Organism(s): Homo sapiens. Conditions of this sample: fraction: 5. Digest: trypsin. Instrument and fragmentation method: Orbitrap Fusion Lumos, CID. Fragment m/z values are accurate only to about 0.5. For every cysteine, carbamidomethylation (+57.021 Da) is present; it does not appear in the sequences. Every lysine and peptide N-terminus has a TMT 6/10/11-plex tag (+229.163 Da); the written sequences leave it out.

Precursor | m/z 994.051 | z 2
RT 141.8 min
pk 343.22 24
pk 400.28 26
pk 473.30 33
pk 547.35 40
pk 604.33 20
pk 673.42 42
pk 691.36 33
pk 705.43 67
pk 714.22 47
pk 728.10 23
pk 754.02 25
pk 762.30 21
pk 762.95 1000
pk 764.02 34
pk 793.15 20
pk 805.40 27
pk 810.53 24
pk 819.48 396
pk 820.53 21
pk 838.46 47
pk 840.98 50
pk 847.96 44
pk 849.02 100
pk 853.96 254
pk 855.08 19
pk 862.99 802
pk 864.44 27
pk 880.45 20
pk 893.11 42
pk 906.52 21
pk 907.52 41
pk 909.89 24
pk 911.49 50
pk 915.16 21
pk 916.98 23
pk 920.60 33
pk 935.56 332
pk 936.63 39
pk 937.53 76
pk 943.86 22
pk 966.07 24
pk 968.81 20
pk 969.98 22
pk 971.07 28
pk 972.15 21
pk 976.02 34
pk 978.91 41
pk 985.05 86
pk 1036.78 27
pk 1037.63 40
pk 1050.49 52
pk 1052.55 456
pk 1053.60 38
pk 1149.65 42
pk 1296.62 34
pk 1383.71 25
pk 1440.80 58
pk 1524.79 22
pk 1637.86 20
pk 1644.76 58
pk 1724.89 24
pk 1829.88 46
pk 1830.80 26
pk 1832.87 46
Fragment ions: b(1) 343.22 | b(2) 400.28 | b(3) 547.35 | b(4) 604.33 | b(5)-H2O 673.42 | b(5) 691.36 | b(10)^2 762.95 | a(6) 810.53 | b(11)^2 819.48 | b(6) 838.46 | b(12)-H2O^2 853.96 | b(12)^2 862.99 | y(6) 935.56 | y(6)+i 936.63 | b(7) 937.53 | p-H2O^2 985.05 | y(7) 1050.49 | b(8) 1052.55 | b(8)+i 1053.60 | y(8) 1149.65 | y(9) 1296.62 | y(10) 1383.71 | y(11) 1440.80 | b(10) 1524.79 | b(11) 1637.86 | y(13) 1644.76 | b(12) 1724.89
ID: LGFGSFVDKDISPF
Confidence: 99%
Chemical formula: C89[13C]8H145N17[15N]2O25; Explained intensity: 77%; Taxon: Homo sapiens; Precursor neutral mass: 1986.087 Da; Termini: one end was not made by the enzyme; Order not shown by the fragments: K9-D10, P13-F14